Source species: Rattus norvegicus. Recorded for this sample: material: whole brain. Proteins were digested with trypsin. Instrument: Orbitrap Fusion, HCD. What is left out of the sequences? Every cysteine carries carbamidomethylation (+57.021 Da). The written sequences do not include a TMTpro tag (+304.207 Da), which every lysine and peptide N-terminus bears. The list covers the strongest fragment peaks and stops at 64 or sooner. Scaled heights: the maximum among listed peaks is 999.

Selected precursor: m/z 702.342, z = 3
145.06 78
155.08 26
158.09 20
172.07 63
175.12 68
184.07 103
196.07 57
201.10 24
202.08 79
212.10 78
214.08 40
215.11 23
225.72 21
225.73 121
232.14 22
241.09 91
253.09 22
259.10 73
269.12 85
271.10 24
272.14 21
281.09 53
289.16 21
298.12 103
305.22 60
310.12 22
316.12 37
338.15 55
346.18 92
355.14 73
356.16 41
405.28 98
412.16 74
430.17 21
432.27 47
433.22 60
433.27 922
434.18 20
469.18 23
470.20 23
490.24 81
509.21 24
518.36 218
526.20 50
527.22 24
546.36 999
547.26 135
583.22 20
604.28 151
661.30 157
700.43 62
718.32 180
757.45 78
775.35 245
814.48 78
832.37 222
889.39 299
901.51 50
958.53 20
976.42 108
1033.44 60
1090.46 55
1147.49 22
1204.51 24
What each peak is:
145.06,int. GS
155.08,int. PG
158.09,y1-NH3
172.07,int. GGG
175.12,y1
184.07,int. GGS-H2O
202.08,int. GGS
212.10,int. PGG
215.11,y2-NH3
232.14,y2
259.10,int. GGGS
269.12,int. PGGG
272.14,y3-NH3
289.16,y3
305.22,cleaved tag
346.18,y4
356.16,int. PGGGS
405.28,a1
433.22,y5
433.27,b1
490.24,y6
518.36,a2
546.36,b2
547.26,y7
604.28,y8
661.30,y9
700.43,b4
718.32,y10
757.45,b5
775.35,y11
814.48,b6
832.37,y12
889.39,y13
901.51,b7
958.53,b8
976.42,y14
1033.44,y15
1090.46,y16
1147.49,y17
1204.51,y18
Candidates:
* QIPGGGSGGGGSGGGGGGGGSGGGR [0.99]
Elemental formula: C75[13C]7H134N30[15N]2O33
Intensity explained: 83%
Protein: Signal recognition particle subunit SRP68 (Srp68, A0A8I6G2B2)
Protein positions: 74-98
Protein's organism: Rattus norvegicus
Measured neutral mass: 2104.004 Da
Stretches of unproven order: P3-G4